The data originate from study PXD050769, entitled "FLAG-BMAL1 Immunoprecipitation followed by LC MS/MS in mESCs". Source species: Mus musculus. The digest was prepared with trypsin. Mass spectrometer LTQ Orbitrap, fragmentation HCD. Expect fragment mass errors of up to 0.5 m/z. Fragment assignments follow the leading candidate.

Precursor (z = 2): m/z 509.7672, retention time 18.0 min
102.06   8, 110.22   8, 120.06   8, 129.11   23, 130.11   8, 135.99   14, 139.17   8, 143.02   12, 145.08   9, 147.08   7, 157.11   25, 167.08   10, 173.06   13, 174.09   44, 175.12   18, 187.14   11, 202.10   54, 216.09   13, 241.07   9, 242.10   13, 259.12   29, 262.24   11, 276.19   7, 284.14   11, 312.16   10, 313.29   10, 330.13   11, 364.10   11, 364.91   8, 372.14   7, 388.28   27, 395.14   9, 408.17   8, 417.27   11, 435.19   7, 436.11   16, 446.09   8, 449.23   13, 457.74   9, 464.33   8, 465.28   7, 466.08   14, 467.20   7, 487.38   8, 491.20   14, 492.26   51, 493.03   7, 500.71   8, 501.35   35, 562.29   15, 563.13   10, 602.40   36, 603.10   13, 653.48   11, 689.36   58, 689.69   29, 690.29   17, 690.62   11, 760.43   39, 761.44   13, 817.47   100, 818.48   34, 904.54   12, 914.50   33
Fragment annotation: 175.12 [y1+ +R], 388.28 [y3+ +NV], 501.35 [y4+ +L], 602.40 [y5+ +T], 689.36 [y6+ +S], 760.43 [y7+ +A], 817.47 [y8+ +G], 904.54 [y9+ +S], 202.10 [b2+ +NS], 259.12 [b3+ +G], 330.13 [b4+ +A], 417.27 [b5+ +S], 157.11 [y1-H2O+], 241.07 [b3-H2O+], 242.10 [b3-NH3+], 312.16 [b4-H2O+], 174.09 [a2+], 500.71 [p-H2O++], 761.44 [y7+ isotope], 818.48 [y8+ isotope]
Leading candidate: NSGASTLNVR
Probability: 99%
Modified residues: none
Formula: C40H71N15O16
Precursor error: -0.5 ppm
Source protein: Zinc finger protein 57 (Zfp57, Q8C6P8)
Residues: 242-251
Observed mass: 1017.520 Da